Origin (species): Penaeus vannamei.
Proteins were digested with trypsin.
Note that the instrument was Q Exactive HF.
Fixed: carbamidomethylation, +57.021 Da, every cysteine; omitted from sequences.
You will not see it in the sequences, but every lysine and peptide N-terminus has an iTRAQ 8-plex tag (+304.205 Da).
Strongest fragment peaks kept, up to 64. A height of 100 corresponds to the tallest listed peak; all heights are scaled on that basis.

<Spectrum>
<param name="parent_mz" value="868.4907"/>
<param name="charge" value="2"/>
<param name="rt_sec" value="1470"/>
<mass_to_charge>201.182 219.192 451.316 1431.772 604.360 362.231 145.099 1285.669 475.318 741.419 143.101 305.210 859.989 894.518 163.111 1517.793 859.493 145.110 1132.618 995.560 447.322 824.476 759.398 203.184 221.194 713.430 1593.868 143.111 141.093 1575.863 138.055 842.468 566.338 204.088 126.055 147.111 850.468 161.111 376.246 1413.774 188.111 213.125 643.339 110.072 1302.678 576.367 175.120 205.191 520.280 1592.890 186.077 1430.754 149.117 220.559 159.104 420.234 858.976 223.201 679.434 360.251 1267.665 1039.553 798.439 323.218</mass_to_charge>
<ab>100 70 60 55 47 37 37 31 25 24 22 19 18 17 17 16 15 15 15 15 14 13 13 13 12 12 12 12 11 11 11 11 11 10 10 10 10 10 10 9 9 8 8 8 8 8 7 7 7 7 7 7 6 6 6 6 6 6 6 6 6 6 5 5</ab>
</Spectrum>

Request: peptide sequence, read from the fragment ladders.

Precursor m/z 868.4907, charge 2+, neutral mass 1734.967 Da.

The y ions, taken from the C-terminus, build up from water plus a proton (19.018):
y1 451.316: +432.298 = K(+304.21)
y2 566.338: +115.022 = D
y3 679.434: +113.096 = L/I
y 894.518: +215.084 = a mass that would fit N + T, or Q + S
y 995.560: +101.042 = T
y 1132.618: +137.058 = H
The whole peptide (MH+) lies 603.36 above the last y ion, matching a mass that would fit L/I + W, after taking off the terminal +304.21

The b series goes from the N-terminus, and its starting value is a proton (1.007):
b1 362.231: +361.224 = G with the terminal +304.21
b2 475.318: +113.087 = L/I
b3 604.360: +129.042 = E
b4 741.419: +137.059 = H
b5 842.468: +101.049 = T
b 1285.669: +443.201 = a gap (residues unknown)
The gap from the last b ion to the whole peptide (MH+, less water) is 432.29, which corresponds to K(+304.21)

Together the steps give GLEHT<215.084>LDK, with each open stretch written as its mass. Mass does not tell L from I, so L stands for either.

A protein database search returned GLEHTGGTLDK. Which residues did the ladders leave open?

GGT weighs 215.091, for the gap of 215.084.
Its calculated mass is 1734.973 Da, and the precursor gives 1734.967.

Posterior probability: 0.99
Peak annotations:
451.316 y1+ +K
566.338 y2+ +D
679.434 y3+ +L
894.518 y6+ +GGT
995.560 y7+ +T
1132.618 y8+ +H
362.231 b1+ +G
475.318 b2+ +L
604.360 b3+ +E
741.419 b4+ +H
842.468 b5+ +T
1285.669 b10+
643.339 b10++
1039.553 b8-H2O+
520.280 b8-H2O++
1267.665 b10-H2O+
447.322 a2+
576.367 a3+
859.493 parent-H2O++
859.989 parent-NH3++
110.072 imm(H)
305.210 intact tag